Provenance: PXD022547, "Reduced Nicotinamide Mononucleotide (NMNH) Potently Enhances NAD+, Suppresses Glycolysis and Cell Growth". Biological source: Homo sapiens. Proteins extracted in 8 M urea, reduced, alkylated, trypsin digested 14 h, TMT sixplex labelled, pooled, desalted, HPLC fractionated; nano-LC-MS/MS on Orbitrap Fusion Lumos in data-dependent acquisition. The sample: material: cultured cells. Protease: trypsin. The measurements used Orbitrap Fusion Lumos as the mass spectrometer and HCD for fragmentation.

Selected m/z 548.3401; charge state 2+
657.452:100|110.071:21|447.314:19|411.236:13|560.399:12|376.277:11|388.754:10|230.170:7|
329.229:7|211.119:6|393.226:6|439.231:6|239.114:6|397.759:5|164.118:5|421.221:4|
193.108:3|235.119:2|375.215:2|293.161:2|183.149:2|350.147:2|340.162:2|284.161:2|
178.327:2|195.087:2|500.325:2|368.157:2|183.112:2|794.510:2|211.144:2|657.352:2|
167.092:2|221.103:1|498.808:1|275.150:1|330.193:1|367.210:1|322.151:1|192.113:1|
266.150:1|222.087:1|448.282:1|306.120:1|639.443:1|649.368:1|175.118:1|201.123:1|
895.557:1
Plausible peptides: {"VTTHPLAK[+229.1629]": 0.99}
Modifications: a TMT 6/10/11-plex tag on K8
Molecular formula: C47[13C]4H87N12[15N]O13
Calculated monoisotopic mass: 1094.6651 Da
Intensity explained: 82%
Cleavages seen: 7 of 7
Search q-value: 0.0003
Protein: Parkinson disease protein 7 (PARK7, Q99497)
Neutral mass: 1094.666 Da
Stretches of unproven order: none
Peak annotations: 376.277 y1+; 447.314 y2+; 560.399 y3+; 657.452 y4+; 329.229 y4++; 794.510 y5+; 397.759 y5++; 895.557 y6+; 448.282 y6++; 498.808 y7++; 201.123 b2+; 439.231 b4+; 649.368 b6+; 639.443 y4-H2O+; 183.112 b2-H2O+; 284.161 b3-H2O+; 421.221 b4-H2O+; 411.236 a4+; 183.149 internal PL-CO; 211.119 internal TH-CO; 211.144 internal PL; 221.103 internal TH-H2O; 235.119 internal HP; 239.114 internal TH; 322.151 internal TTH-H2O; 340.162 internal TTH; 110.071 imm H; 230.170 intact tag